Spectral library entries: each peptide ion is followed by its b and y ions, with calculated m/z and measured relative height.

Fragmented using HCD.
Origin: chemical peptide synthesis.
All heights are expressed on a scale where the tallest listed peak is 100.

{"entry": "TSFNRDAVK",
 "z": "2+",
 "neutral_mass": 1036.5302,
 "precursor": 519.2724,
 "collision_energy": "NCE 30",
 "mz_array": [936.490,891.432,849.458,792.363,721.326,702.389,468.749,425.233,396.685,317.218,246.181,189.087,147.113],
 "intensity_array": [7,95,28,52,47,13,32,22,9,26,19,19,100],
 "ion": ["y8","b8","y7","b7","b6","y6","y8^2","y7^2","b7^2","y3","y2","b2","y1"]}

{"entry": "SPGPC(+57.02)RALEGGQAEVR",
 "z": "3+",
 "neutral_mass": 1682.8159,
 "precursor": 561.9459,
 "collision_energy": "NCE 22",
 "mz_array": [968.462,845.411,798.899,750.373,726.335,721.862,716.369,705.825,659.347,641.304,605.785,602.326,541.756,513.245,484.735,474.267,423.209,420.213,403.230,358.688,330.177,274.187,242.114,185.092,175.119],
 "intensity_array": [3,15,4,100,3,30,25,25,9,11,12,4,4,9,33,17,3,17,4,7,3,18,8,21,2],
 "ion": ["b9","y8","y15^2","y14^2","b7","y13^2","y7","b14^2","y6","b13^2","b12^2","y5","b11^2","b10^2","b9^2","y4","y8^2","b8^2","y3","y7^2","y6^2","y2","b3","b2","y1"]}

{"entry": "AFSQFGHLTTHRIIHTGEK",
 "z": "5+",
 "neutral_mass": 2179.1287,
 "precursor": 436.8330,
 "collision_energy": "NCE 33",
 "mz_array": [873.974,873.963,800.439,797.452,771.929,703.399,684.367,654.682,646.857,596.333,582.985,582.978,571.283,545.809,533.962,514.955,477.280,469.269,434.225,431.574,399.229,333.177,276.155,219.113,167.092,147.113],
 "intensity_array": [25,25,34,8,13,91,10,18,100,31,69,69,41,16,55,81,9,11,72,4,5,46,13,34,16,62],
 "ion": ["y15^2","b15^2","y14^2","y7","y13^2","y12^2","y6","y17^3","y11^2","y10^2","y15^3","b15^3","y5","y9^2","y14^3","y13^3","y8^2","y12^3","y4","y11^3","y7^2","y3","y2","b2","y3^2","y1"]}

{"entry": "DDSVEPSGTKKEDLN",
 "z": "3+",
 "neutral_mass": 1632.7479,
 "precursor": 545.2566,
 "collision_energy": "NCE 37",
 "mz_array": [1088.558,991.505,904.473,847.452,746.404,702.354,658.838,618.309,609.304,544.783,496.256,452.740,318.093,246.145,231.061,133.061],
 "intensity_array": [25,14,11,4,12,8,3,10,14,100,12,4,16,11,71,40],
 "ion": ["y10","y9","y8","y7","y6","y13^2","y12^2","y5","y11^2","y10^2","y9^2","y8^2","b3","y2","b2","y1"]}

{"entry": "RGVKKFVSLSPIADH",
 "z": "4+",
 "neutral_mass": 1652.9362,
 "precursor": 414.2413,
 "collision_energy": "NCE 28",
 "mz_array": [902.557,815.525,716.457,639.310,600.367,569.388,552.278,551.840,508.324,455.225,451.782,441.293,408.266,400.580,368.229,358.732,342.141,339.219,320.158,313.198,301.524,285.198,276.642,271.104,156.077],
 "intensity_array": [5,4,1,4,2,2,48,77,36,39,29,6,10,8,13,3,63,1,8,5,1,5,100,22,42],
 "ion": ["b8","b7","b6","y6","b11^2","b5","y5","b10^2","b9^2","y4","b8^2","b4","b7^2","b11^3","b10^3","b6^2","y3","b9^3","y6^2","b3","b8^3","b5^2","y5^2","y2","y1"]}

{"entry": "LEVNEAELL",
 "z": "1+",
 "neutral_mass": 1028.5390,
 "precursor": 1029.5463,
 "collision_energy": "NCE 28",
 "mz_array": [898.452,785.368,656.325,585.288,456.245,342.202,243.134],
 "intensity_array": [42,100,68,65,29,27,57],
 "ion": ["b8","b7","b6","b5","b4","b3","b2"]}

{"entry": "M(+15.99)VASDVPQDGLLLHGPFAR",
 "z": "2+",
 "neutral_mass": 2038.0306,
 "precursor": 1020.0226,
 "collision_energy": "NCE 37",
 "mz_array": [1420.770,1195.658,1080.631,910.526,797.442,684.358,547.299,520.207,490.277,318.148,247.111,175.119],
 "intensity_array": [69,14,87,30,44,55,92,30,17,96,100,39],
 "ion": ["y13","y11","y10","y8","y7","y6","y5","b5","y4","b3","b2","y1"]}

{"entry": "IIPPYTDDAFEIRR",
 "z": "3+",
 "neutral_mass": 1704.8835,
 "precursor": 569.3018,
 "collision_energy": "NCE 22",
 "mz_array": [906.479,796.907,740.365,691.839,643.312,561.781,453.743,396.230,324.228,227.175,222.656,175.119],
 "intensity_array": [1,1,100,12,2,1,1,3,1,17,1,1],
 "ion": ["y7","y13^2","y12^2","y11^2","y10^2","y9^2","y7^2","y6^2","b3","b2","y3^2","y1"]}

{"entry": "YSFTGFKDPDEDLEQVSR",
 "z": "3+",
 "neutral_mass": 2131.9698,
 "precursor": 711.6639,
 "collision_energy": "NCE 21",
 "mz_array": [1402.580,1287.553,1187.554,1158.510,985.461,979.936,975.474,946.430,941.945,886.886,868.410,846.432,831.404,822.857,817.886,789.376,758.336,731.405,715.842,701.794,651.794,644.280,618.321,594.281,579.759,556.240,522.245,499.219,489.278,488.241,473.719,423.719,398.171,366.206,361.219,309.664,262.151,251.103,245.143,175.119],
 "intensity_array": [10,3,5,5,32,3,9,13,91,9,92,25,4,16,100,26,24,23,22,59,5,14,88,21,13,6,3,25,55,7,9,5,12,12,26,7,27,64,5,9],
 "ion": ["b12","b11","y10","b10","y17^2","b17^2","y8","b8","y16^2","b15^2","y15^2","y7","b7","b14^2","y14^2","y13^2","b13^2","y6","y12^2","b12^2","y11^2","b11^2","y5","y10^2","b10^2","b5","b9^2","b4","y4","y8^2","b8^2","y7^2","b3","y6^2","y3","y5^2","y2","b2","y4^2","y1"]}

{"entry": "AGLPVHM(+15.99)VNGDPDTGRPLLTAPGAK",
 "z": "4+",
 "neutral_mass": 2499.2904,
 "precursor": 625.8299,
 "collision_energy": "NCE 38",
 "mz_array": [1393.780,1181.700,963.491,935.477,889.973,867.530,840.439,821.434,783.418,754.907,753.723,722.365,697.394,688.349,657.393,648.867,591.354,575.330,544.309,540.830,465.265,443.261,438.271,434.269,372.224,339.203,275.171,242.150,218.150,147.113,129.066],
 "intensity_array": [3,2,3,2,8,6,9,2,4,2,4,2,81,13,3,17,44,3,9,3,14,12,1,2,100,2,13,7,15,23,8],
 "ion": ["y14","y12","y19^2","b9","y18^2","y9","y17^2","b8","y16^2","y15^2","y22^3","b7","y14^2","y20^3","y7","y13^2","y12^2","b6","y6","y11^2","y14^3","y5","b5","y9^2","y4","b4","y3","b3","y2","y1","b2"]}

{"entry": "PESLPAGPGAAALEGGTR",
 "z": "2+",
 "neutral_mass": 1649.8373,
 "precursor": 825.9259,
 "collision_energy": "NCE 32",
 "mz_array": [1553.792,1424.749,1337.717,1224.633,1127.580,1056.543,999.522,948.479,902.469,877.441,845.448,774.410,749.383,712.878,703.373,669.362,652.330,632.336,612.820,595.309,564.294,528.775,524.271,519.252,500.265,427.219,390.210,333.188,314.135,276.167,227.103,175.119],
 "intensity_array": [1,6,2,100,11,22,22,1,3,1,3,7,1,1,6,4,1,3,31,1,1,5,2,4,4,12,9,1,49,1,21,2],
 "ion": ["y17","y16","y15","y14","y13","y12","y11","b11","y10","b10","y9","y8","b8","y16^2","y7","y15^2","b7","y6","y14^2","b6","y13^2","y12^2","b5","y5","y11^2","b4","y4","y3","b3","y2","b2","y1"]}

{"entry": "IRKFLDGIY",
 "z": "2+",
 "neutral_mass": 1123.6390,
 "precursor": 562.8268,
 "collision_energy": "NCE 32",
 "mz_array": [1011.562,943.572,855.461,830.488,773.467,658.440,545.356,472.290,415.748,398.287,387.237,329.724,295.165,270.192,182.081],
 "intensity_array": [2,40,2,100,47,23,10,30,22,5,13,2,9,7,57],
 "ion": ["y8","b8","y7","b7","b6","b5","b4","b8^2","b7^2","b3","b6^2","b5^2","y2","b2","y1"]}